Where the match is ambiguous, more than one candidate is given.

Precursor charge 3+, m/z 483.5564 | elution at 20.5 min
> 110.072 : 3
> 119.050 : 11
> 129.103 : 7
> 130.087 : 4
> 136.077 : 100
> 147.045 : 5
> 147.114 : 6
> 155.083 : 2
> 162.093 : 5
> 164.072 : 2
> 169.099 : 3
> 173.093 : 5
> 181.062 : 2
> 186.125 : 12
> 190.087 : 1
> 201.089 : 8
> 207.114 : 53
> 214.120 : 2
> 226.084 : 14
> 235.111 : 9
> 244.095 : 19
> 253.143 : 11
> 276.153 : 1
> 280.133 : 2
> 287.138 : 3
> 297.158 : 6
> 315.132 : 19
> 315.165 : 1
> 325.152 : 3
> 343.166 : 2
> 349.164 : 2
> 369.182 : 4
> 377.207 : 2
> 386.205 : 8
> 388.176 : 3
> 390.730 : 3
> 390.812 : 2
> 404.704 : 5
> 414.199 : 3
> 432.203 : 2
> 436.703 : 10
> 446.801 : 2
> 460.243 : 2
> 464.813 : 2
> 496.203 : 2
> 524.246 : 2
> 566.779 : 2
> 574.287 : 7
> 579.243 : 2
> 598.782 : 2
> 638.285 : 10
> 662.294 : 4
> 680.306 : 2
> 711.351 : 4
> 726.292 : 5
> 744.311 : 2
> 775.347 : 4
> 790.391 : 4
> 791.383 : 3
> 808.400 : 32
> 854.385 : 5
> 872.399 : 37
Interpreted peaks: {"147.11": "y1", "276.15": "y2", "377.21": "y3", "524.25": "y4", "638.29": "y5", "775.35": "y6", "388.18": "y6(2+)", "872.40": "y7", "436.70": "y7(2+)", "235.11": "b2", "129.10": "y1-18", "130.09": "y1-17", "460.24": "y4-64", "574.29": "y5-64", "711.35": "y6-64", "808.40": "y7-64", "854.39": "y7-18", "404.70": "y7-64(2+)", "598.78": "y10-18(2+)", "207.11": "a2", "173.09": "AE-28 internal", "186.13": "NV-28 internal", "201.09": "AE internal", "214.12": "NV internal", "226.08": "EN-18 internal", "244.10": "EN internal", "315.13": "AEN internal", "325.15": "ENV-18 internal", "343.17": "ENV internal", "349.16": "PHN internal", "414.20": "AENV internal", "496.20": "PHNM[Oxidation] internal", "726.29": "PHNM[Oxidation]TE internal", "110.07": "imm. H", "136.08": "imm. Y"}
Candidate: YAENVPHNM[Oxidation]TEK (firm)
Chemical formula: C61H93N17O22S
Monoisotopic mass: 1447.6402 Da
Source protein: General transcription factor IIH subunit 1 (GTF2H1, P32780)
Protein positions: 207-218
Measured neutral mass: 1447.647 Da
Stretches of unproven order: Y1-A2, E3-V5

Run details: Sample organism: Homo sapiens. The protein sample was treated with trypsin for digestion. Peptides were fragmented with HCD.